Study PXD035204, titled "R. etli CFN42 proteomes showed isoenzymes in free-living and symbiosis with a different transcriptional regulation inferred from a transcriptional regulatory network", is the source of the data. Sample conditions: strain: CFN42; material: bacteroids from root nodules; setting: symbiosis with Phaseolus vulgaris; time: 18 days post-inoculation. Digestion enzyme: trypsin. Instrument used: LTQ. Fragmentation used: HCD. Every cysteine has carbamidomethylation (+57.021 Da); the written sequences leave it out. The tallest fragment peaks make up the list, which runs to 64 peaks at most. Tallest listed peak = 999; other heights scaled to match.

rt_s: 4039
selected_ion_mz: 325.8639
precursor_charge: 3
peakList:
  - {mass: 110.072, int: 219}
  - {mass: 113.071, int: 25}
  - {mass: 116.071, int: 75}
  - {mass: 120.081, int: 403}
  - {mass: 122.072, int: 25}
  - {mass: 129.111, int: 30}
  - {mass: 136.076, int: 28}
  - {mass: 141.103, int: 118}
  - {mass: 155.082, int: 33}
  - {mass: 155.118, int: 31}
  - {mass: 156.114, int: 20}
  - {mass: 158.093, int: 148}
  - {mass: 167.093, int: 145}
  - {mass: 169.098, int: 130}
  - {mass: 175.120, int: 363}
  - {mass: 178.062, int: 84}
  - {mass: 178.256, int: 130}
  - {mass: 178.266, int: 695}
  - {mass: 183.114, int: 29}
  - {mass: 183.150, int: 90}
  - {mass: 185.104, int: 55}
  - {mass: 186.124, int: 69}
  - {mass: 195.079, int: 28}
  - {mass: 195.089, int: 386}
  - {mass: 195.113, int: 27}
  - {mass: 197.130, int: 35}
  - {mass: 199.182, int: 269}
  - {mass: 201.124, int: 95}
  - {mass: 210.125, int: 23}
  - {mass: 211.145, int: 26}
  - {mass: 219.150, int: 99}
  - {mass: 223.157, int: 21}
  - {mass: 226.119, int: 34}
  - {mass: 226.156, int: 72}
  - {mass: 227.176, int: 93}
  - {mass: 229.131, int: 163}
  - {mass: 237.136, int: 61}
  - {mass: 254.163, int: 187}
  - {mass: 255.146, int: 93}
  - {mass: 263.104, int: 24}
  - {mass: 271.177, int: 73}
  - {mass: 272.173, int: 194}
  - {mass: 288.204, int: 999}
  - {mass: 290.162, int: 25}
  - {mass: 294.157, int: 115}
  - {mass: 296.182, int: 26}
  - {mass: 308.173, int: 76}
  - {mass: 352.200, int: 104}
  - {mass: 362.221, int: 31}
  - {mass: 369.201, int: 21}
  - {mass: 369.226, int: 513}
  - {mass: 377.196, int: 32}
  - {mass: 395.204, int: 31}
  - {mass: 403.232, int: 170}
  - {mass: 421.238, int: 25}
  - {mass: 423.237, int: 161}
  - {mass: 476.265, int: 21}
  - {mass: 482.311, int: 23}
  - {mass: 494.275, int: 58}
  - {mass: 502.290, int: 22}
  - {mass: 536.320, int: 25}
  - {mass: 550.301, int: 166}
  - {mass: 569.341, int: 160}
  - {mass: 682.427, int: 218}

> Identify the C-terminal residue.
Proline, symbol P.

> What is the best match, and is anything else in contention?
VGHLSLPRP
Match confidence: 99%
Not ruled out: n/a

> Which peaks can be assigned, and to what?
- 116.071: y1
- 272.173: y2
- 369.226: y3
- 482.311: y4
- 569.341: y5
- 682.427: y6
- 294.157: b3
- 494.275: b5
- 254.163: y2-H2O
- 255.146: y2-NH3
- 352.200: y3-NH3
- 476.265: b5-H2O
- 308.173: int(GHL)
- 395.204: int(GHLS)
- 110.072: imm. H